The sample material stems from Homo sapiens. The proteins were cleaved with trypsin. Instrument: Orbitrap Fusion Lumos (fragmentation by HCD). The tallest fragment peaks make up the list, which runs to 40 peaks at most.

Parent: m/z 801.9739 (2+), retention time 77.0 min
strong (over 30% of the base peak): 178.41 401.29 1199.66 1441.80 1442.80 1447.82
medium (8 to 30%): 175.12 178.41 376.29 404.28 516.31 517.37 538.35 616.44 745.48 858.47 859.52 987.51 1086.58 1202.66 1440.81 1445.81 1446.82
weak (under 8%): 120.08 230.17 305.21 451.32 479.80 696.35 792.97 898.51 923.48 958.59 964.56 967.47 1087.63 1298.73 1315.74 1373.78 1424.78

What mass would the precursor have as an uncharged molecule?
1601.933 Da, from (m/z − 1.00728) × 2.

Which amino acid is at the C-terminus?
Arginine, symbol R.

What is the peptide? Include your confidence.
1. (+304.21)-VLEENLEAIIR | 98%

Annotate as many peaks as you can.
y1 at 175.12 | cleaved tag at 305.21 | a1 at 376.29 | y3 at 401.29 | b1 at 404.28 | b2 at 517.37 | precursor-H2O^2 at 792.97 | y9 at 1086.58 | y10 at 1199.66 | b8 at 1202.66 | b9 at 1315.74

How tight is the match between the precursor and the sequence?
m/z calculated: 801.9729. Resulting error: +1.2 ppm.